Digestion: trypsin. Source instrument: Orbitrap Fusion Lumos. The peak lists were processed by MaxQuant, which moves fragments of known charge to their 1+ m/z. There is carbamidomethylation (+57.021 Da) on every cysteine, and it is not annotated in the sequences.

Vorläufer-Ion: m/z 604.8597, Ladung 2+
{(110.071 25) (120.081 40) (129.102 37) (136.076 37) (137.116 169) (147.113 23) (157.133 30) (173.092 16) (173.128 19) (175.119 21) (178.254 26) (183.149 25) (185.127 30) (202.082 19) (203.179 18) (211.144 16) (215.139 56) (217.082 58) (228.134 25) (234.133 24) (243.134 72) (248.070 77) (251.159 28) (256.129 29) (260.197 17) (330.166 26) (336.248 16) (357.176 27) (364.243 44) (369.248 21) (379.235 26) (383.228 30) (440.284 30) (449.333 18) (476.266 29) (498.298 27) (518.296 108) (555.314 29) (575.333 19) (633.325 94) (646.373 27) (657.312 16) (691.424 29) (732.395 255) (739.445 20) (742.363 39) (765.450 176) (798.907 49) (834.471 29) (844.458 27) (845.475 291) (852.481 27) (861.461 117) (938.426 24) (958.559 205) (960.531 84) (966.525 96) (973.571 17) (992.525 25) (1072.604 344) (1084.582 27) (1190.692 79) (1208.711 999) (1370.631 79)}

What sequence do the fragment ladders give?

Neutral mass 1207.705 Da (precursor m/z 604.8597, 2+).

y series from the C-terminal end, starting value H2O + H+ (19.018):
y1 185.127: +166.109 = R(+10.01)
y(n) 518.296: +333.169 = a gap, left open
y(n) 633.325: +115.029 = D
y(n) 732.395: +99.070 = V
y(n) 845.475: +113.080 = L/I
y(n) 958.559: +113.084 = L/I
y(n) 1072.604: +114.045 = N
The last y ion falls 136.11 short of MH+, which corresponds to K(+8.01)

b series, reading in from the N-terminus, initial value a proton (1.007):
b2 251.159: +250.152 = a gap that may be H + L/I (this step gives no order)
b3 364.243: +113.084 = L/I
b(n) 691.424: +327.181 = a gap, left open

The steps fix K[Label:13C(6)15N(2)]NLLVD<333.169>R[Label:13C(6)15N(4)], where a mass stands for residues that they leave open. L stands for leucine or isoleucine, which have the same mass.

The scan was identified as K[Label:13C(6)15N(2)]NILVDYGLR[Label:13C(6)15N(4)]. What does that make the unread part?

- YGL: calculated 333.169, observed 333.169
Its calculated mass is 1207.704 Da, and the precursor gives 1207.705.

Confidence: 0.99
Peak assignments:
Imm-Y: 136.076
y1: 185.127
b2-NH3: 234.133
b2: 251.159
a3: 336.248
b3: 364.243
internal NILV: 440.284
y4: 518.296
y5: 633.325
b6: 691.424
y6: 732.395
y7: 845.475
y8: 958.559
y9: 1072.604
precursor: 1208.711